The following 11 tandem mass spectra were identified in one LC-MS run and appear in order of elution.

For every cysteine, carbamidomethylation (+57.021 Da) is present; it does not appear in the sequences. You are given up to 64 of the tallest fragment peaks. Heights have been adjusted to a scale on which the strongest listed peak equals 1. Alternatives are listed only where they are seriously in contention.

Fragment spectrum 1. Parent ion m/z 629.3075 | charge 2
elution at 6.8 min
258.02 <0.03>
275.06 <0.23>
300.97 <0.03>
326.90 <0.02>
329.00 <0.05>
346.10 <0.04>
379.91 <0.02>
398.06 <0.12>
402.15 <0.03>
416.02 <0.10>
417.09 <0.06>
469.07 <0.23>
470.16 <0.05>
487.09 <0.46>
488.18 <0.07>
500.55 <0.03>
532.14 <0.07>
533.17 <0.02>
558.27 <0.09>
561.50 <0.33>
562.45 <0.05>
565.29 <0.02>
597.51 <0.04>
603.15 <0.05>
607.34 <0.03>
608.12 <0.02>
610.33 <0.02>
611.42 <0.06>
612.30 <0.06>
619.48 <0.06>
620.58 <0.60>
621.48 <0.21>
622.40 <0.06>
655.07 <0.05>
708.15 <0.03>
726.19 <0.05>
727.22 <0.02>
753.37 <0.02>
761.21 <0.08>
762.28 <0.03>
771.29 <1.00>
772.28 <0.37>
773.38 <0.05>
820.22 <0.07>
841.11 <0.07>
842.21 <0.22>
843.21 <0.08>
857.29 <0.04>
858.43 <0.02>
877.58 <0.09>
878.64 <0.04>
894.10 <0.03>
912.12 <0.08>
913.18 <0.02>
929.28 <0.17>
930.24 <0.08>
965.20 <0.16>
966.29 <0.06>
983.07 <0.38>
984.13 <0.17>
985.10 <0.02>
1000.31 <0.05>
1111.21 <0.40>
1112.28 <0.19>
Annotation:
275.06  y2 +KQ
346.10  y3 +A
532.14  y5 +DA
603.15  y6 +A
771.29  y8 +PA
842.21  y9 +A
929.28  y10 +S
1000.31  y11 +A
558.27  y12^2 +D
416.02  b5
487.09  b6 +A
655.07  b8 +PA
726.19  b9 +A
841.11  b10 +D
983.07  b12 +AA
1111.21  b13 +K
398.06  b5-18
469.07  b6-18
708.15  b9-18
894.10  b11-18
965.20  b12-18
300.97  a4
620.58  precursor-18^2
470.16  b6-18 iso1
488.18  b6 iso1
533.17  y5 iso1
727.22  b9 iso1
772.28  y8 iso1
843.21  y9 iso1
930.24  y10 iso1
966.29  b12-18 iso1
984.13  b12 iso1
1112.28  b13 iso1
Candidates, best first: {"AADASAPAADAAKQ": "near certain"}
Matched intensity: 77% | Protein: Uncharacterized protein (C0Q88_17660, A0A1C0XE28)

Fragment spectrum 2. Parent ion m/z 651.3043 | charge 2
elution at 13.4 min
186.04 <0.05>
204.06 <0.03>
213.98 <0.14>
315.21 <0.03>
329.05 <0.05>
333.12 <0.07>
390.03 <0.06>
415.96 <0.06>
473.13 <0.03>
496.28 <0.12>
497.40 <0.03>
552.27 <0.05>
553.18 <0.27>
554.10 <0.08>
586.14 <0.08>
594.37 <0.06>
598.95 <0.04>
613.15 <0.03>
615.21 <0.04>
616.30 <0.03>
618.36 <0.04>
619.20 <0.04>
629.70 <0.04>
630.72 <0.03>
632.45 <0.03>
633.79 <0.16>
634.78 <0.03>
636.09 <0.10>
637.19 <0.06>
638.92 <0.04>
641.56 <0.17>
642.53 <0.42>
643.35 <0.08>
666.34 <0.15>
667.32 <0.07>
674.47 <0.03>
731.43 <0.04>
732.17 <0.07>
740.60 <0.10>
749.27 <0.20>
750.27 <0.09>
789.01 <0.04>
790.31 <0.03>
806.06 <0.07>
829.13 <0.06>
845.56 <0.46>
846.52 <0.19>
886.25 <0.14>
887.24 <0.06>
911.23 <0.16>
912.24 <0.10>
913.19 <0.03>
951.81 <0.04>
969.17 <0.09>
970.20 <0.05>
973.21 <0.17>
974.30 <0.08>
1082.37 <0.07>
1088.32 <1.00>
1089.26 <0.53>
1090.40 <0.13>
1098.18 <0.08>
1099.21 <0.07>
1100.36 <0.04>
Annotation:
204.06  y2 +GK
333.12  y3 +E
496.28  y4 +Y
553.18  y5 +G
666.34  y6 +I
829.13  y7 +Y
886.25  y8 +G
973.21  y9 +S
1088.32  y10 +D
213.98  b2 +NV
329.05  b3 +D
415.96  b4 +S
473.13  b5 +G
636.09  b6 +Y
749.27  b7 +I
806.06  b8 +G
969.17  b9 +Y
1098.18  b10 +E
732.17  b7-17
642.53  precursor-18^2
497.40  y4 iso1
554.10  y5 iso1
667.32  y6 iso1
750.27  b7 iso1
887.24  y8 iso1
970.20  b9 iso1
974.30  y9 iso1
1089.26  y10 iso1
1099.21  b10 iso1
Candidates, best first: {"NVDSGYIGYEGK": "near certain"}
Matched intensity: 62%

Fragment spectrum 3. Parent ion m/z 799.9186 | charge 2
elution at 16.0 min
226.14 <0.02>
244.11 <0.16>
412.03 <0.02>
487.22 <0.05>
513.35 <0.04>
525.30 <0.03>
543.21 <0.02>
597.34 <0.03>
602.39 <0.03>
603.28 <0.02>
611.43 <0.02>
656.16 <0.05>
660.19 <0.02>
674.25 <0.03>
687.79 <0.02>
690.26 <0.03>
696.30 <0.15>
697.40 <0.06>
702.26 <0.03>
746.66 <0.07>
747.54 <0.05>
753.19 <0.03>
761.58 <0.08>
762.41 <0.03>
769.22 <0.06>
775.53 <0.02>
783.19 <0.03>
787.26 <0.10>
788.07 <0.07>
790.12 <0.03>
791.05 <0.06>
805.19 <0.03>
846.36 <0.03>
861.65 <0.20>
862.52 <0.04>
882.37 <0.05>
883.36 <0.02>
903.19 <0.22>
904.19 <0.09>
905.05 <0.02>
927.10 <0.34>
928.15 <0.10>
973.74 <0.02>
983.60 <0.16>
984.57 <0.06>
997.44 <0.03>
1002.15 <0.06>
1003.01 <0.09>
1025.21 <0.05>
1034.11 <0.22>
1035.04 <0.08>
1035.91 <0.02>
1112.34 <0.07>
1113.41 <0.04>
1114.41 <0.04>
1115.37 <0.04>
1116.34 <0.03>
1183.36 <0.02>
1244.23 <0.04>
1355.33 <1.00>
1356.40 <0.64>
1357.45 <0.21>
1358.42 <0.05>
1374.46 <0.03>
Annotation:
244.11  y2 +PK
487.22  y5 +AGD
846.36  y8 +EDD
903.19  y9 +G
1002.15  y10 +V
1115.37  y11 +L
597.34  b5
696.30  b6 +V
753.19  b7 +G
882.37  b8 +E
997.44  b9 +D
1112.34  b10 +D
1183.36  b11 +A
1355.33  b13 +GD
697.40  b6 iso1
883.36  b8 iso1
904.19  y9 iso1
1113.41  b10 iso1
1116.34  y11 iso1
1356.40  b13 iso1
Candidates, best first: {"IKLELVGEDDAGDPK": "near certain"}
Matched intensity: 50%

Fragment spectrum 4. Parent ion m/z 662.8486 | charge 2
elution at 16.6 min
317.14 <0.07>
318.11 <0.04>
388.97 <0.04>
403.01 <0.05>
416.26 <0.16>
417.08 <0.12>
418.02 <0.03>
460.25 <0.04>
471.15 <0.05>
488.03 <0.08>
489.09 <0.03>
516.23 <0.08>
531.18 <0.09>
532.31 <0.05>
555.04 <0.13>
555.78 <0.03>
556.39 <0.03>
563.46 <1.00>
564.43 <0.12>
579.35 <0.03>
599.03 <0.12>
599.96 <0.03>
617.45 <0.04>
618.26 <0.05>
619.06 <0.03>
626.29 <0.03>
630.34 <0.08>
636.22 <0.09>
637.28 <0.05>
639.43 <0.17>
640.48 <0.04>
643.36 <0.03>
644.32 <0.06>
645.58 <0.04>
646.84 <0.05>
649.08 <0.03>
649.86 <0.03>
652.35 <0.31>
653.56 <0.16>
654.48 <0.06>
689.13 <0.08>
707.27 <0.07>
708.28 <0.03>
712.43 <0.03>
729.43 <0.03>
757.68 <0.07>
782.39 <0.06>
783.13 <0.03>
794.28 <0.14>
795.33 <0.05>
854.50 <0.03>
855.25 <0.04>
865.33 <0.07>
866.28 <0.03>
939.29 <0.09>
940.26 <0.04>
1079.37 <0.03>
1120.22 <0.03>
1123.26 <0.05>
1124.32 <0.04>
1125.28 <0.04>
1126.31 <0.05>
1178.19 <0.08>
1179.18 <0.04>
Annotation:
579.35  y5
636.22  y6 +G
707.27  y7 +A
794.28  y8 +S
865.33  y9 +A
563.46  y11^2 +PY
599.03  y12^2 +A
531.18  b6
689.13  b8 +SA
1079.37  b12
637.28  y6 iso1
708.28  y7 iso1
795.33  y8 iso1
866.28  y9 iso1
Candidates, best first: {"AGAPYASAGSFVVK": "near certain"}
Matched intensity: 38%

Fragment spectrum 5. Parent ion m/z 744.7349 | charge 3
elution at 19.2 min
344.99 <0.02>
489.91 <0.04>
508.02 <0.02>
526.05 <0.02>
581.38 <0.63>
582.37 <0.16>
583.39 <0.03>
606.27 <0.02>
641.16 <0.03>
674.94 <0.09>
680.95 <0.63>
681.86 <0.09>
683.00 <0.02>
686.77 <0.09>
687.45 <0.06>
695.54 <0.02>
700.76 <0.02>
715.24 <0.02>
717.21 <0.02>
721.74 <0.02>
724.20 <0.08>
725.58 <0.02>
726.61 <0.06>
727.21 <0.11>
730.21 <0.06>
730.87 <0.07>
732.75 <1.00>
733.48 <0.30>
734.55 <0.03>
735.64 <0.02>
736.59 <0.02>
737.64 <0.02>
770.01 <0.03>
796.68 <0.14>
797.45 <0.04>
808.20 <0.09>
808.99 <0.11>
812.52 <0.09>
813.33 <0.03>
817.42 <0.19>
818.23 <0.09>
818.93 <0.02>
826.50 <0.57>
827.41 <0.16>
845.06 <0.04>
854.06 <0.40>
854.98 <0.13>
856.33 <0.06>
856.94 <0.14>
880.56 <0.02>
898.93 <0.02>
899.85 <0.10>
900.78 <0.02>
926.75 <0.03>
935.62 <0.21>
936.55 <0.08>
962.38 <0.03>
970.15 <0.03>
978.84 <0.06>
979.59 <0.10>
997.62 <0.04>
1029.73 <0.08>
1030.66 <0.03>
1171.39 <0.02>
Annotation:
581.38  y5
796.68  y15^2
854.06  y16^2 +D
935.62  y17^2 +Y
686.77  y19^3 +TS
770.01  b15^2
826.50  b16^2 +I
680.95  y19-18^3
724.20  b7-18
817.42  b16-18^2
582.37  y5 iso1
Candidates, best first: {"SSTSYDTPIANTATKIPVPLR": "very likely"}
Matched intensity: 45%

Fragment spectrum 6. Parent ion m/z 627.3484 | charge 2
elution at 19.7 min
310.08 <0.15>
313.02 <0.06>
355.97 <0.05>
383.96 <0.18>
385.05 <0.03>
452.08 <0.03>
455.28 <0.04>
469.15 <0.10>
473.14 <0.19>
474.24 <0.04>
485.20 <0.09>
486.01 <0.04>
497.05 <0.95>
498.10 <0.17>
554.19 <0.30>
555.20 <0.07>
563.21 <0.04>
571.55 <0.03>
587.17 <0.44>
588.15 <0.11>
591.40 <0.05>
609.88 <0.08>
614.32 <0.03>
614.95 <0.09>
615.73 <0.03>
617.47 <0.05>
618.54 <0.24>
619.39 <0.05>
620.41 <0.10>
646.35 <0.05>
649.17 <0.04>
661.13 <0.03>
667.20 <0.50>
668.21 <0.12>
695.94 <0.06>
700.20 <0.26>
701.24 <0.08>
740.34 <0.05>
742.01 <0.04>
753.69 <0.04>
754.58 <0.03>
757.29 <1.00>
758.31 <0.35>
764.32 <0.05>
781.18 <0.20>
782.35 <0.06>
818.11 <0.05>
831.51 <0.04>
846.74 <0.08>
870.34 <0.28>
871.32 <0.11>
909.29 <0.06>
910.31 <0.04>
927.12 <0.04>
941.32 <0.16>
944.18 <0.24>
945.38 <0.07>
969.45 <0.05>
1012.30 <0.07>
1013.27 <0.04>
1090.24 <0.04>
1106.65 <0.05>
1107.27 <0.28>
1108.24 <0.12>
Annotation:
310.08  y2 +YK
473.14  y3 +Y
587.17  y4 +N
700.20  y5 +I
757.29  y6 +G
870.34  y7 +L
941.32  y8 +A
1012.30  y9 +A
563.21  y10^2 +I
313.02  b4
383.96  b5 +A
497.05  b6 +L
554.19  b7 +G
667.20  b8 +I
781.18  b9 +N
944.18  b10 +Y
1107.27  b11 +Y
649.17  b8-18
764.32  b9-17
355.97  a5
469.15  a6
385.05  b5 iso1
474.24  y3 iso1
498.10  b6 iso1
555.20  b7 iso1
588.15  y4 iso1
668.21  b8 iso1
701.24  y5 iso1
758.31  y6 iso1
782.35  b9 iso1
871.32  y7 iso1
1013.27  y9 iso1
1108.24  b11 iso1
Candidates, best first: {"GAIAALGINYYK": "near certain"}
Matched intensity: 79%

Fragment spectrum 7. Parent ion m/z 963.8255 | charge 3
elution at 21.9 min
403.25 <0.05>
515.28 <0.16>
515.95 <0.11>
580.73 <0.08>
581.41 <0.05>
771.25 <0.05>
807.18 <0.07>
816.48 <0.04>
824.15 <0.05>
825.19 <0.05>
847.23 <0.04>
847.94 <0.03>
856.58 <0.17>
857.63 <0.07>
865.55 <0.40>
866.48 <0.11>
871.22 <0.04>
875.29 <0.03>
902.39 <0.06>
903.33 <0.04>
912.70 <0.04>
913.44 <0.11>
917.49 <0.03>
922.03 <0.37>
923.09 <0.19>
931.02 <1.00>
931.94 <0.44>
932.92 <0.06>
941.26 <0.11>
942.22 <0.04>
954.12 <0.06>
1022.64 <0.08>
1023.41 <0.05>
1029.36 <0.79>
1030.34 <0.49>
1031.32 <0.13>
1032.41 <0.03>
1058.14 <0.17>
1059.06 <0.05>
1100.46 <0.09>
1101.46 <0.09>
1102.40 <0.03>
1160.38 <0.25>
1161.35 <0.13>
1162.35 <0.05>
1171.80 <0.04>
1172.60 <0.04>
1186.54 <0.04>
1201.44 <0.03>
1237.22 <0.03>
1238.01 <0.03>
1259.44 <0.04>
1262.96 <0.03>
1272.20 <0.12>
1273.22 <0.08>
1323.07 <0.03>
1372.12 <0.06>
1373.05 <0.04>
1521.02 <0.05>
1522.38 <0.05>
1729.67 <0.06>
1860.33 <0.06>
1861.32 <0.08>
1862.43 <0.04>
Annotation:
875.29  y8
1029.36  y10 +PG
515.28  y10^2
1160.38  y11 +M
580.73  y11^2
1259.44  y12 +V
824.15  y15^2 +KEM
917.49  y17^2 +EG
1022.64  y19^2 +LP
1058.14  y20^2 +A
1186.54  y23^2 +GSI
1237.22  y24^2 +T
825.19  y24^3
1729.67  b17
865.55  b17^2
931.02  b18^2 +M
1272.20  b25^2
1372.12  b27^2 +TV
941.26  b10-18
856.58  b17-18^2
922.03  b18-18^2
1262.96  b25-18^2
942.22  b10-18 iso1
1030.34  y10 iso1
1161.35  y11 iso1
Candidates, best first: {"TTDVTGSIALPEGKEMVMPGDNVSITVK": "near certain"}
Matched intensity: 63% | Protein: Elongation factor Tu (tuf, A0A2N4TKI1)

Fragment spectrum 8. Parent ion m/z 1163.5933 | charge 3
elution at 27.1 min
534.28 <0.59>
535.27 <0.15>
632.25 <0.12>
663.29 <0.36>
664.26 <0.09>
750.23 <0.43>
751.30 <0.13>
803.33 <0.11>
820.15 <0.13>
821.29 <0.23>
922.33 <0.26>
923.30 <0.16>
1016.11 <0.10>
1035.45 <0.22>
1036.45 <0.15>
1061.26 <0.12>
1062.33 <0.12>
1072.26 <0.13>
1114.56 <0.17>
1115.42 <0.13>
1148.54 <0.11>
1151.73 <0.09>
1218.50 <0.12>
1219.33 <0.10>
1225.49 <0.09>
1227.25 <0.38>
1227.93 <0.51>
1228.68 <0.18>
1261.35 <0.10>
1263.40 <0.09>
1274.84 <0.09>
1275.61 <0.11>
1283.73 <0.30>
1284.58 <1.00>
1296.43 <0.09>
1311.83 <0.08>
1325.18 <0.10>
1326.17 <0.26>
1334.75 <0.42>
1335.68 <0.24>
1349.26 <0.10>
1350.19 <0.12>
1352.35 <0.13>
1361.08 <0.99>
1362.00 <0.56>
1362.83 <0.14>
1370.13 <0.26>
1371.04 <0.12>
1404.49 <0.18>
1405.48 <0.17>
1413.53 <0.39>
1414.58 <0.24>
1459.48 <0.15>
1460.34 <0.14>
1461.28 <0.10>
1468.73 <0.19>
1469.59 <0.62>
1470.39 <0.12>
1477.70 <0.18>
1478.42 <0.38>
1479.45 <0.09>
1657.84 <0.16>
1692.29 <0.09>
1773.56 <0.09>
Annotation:
534.28  y4
663.29  y5 +E
750.23  y6 +S
821.29  y7 +A
922.33  y8 +T
1035.45  y9 +I
1148.54  y10 +I
1072.26  y20^2
820.15  b8
1459.48  b15
1114.56  b23^2
1227.93  b25^2 +LI
1284.58  b26^2 +I
1334.75  b27^2 +T
1370.13  b28^2 +A
1413.53  b29^2 +S
1478.42  b30^2 +E
1657.84  b33^2 +PVY
1218.50  b25-18^2
1361.08  b28-18^2
803.33  y7-18 or b8-17
535.27  y4 iso1
664.26  y5 iso1
751.30  y6 iso1
923.30  y8 iso1
1036.45  y9 iso1
1460.34  b15 iso1
Candidates, best first: {"ASFGQNNTPTTGGIIQADPATNALIITASEPVYR": "very likely"}
Matched intensity: 56% | Protein: Type IV pilus biogenesis and competence protein PilQ (gspD, A0A2N4TU46)

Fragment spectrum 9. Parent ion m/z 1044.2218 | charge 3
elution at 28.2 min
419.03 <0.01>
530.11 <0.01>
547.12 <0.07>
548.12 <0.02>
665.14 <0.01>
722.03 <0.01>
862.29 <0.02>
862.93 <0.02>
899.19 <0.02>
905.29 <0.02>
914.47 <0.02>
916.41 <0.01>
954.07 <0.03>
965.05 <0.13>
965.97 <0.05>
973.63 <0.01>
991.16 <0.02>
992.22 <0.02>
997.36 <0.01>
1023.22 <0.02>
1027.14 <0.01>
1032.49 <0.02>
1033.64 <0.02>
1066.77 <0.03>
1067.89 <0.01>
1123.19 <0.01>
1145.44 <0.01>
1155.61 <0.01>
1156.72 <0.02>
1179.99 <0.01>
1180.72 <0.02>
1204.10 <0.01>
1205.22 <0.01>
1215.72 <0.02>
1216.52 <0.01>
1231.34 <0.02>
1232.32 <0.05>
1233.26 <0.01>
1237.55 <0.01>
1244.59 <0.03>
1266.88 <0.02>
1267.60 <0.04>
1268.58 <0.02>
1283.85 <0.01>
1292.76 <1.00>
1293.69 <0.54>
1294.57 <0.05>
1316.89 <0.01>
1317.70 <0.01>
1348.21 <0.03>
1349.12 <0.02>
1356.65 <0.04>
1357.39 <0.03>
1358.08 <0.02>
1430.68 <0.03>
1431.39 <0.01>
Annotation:
1023.22  y19^2
1066.77  y20^2 +S
1244.59  y24^2
1292.76  y25^2 +P
862.29  y25^3
1356.65  y26^2 +Q
1430.68  y27^2 +F
954.07  y27^3
547.12  b5
1267.60  y12-18
1156.72  b22-18^2
548.12  b5 iso1
1268.58  y12-18 iso1
Candidates, best first: {"AAEFQPGANISVDLFEVGQKIDVQGVTIGK": "very likely"}
Matched intensity: 49% | Protein: Large ribosomal subunit protein uL3 (rplC, B2UEL9)

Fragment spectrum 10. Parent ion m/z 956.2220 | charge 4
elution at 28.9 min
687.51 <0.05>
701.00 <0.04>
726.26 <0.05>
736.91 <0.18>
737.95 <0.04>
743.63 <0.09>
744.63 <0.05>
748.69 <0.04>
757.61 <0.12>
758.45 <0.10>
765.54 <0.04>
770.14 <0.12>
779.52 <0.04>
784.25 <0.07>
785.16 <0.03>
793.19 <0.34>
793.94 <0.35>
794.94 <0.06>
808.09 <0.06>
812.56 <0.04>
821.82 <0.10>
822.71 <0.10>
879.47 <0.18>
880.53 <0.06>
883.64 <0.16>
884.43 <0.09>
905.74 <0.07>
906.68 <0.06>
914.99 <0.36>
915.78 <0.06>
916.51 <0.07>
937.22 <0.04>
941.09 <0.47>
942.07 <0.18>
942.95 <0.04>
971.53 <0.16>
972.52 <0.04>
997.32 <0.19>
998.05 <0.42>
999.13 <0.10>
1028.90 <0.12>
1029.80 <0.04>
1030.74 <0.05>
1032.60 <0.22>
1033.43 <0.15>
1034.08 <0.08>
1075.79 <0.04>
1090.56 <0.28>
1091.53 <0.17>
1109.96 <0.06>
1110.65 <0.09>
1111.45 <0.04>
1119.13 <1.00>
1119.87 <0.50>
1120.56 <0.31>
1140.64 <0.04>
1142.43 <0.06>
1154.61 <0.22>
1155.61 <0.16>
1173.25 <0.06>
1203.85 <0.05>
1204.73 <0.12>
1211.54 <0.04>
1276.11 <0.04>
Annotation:
883.64  y16^2
941.09  y17^2 +D
997.32  y18^2 +I
1090.56  y20^2 +DA
1119.13  y21^2 +G
1154.61  y22^2 +A
821.82  b17^2
879.47  b18^2 +D
914.99  b19^2 +A
971.53  b20^2 +I
1028.90  b21^2 +D
770.14  y14^2 or y22^3
Candidates, best first: {"IVGGDGVCTDKVAELAGDAIDNIVCSEAGLALSKM[Oxidation]EK": "very likely"}
Matched intensity: 38%

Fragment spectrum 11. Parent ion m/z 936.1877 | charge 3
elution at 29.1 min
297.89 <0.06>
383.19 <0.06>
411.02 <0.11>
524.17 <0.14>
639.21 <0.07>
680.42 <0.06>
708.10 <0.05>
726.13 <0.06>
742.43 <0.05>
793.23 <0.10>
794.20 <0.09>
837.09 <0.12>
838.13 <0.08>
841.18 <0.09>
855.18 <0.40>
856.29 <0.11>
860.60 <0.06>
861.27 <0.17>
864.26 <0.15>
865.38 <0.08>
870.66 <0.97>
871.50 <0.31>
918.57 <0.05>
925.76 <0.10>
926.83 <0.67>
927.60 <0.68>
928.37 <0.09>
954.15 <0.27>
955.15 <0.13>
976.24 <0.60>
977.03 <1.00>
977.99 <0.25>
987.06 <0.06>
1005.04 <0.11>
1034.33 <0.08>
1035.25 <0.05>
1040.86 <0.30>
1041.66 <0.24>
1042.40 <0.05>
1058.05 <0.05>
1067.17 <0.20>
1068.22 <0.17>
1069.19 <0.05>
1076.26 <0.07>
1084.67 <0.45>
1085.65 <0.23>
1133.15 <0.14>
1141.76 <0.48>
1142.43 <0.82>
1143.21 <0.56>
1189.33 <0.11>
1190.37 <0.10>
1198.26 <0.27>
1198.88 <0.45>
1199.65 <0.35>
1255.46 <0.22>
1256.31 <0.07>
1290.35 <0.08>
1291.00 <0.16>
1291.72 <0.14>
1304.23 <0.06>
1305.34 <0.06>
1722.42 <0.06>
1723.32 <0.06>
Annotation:
870.66  y17^2
926.83  y18^2 +I
976.24  y19^2 +V
1040.86  y20^2 +E
1084.67  y21^2 +S
1142.43  y22^2 +D
1198.88  y23^2 +L
1255.46  y24^2 +L
1291.00  y25^2 +A
297.89  b3 +LIA
411.02  b4 +L
524.17  b5 +L
639.21  b6 +D
726.13  b7 +S
855.18  b8 +E
954.15  b9 +V
1067.17  b10 +I
1189.33  y23-18^2
708.10  b7-18
837.09  b8-18 or y24^3
856.29  b8 iso1
955.15  b9 iso1
Candidates, best first: {"LIALLDSEVIPVSAFGLQSGNVTLGHR": "very likely"}
Matched intensity: 48% | Protein: Glycine--tRNA ligase beta subunit (glyS, B2UFN5)

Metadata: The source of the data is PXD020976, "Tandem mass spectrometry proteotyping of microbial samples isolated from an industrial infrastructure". Microbial isolates from water of two industrial radionuclide storage pools were cultured and identified by tandem mass spectrometry proteotyping (phylopeptidomics). Each isolate proteome was analysed to determine its taxonomy, with no experimental comparison between conditions. Protein digestion was performed with trypsin. Data acquired on LTQ Orbitrap. Fragment masses are of low resolution, good to about 0.5 m/z.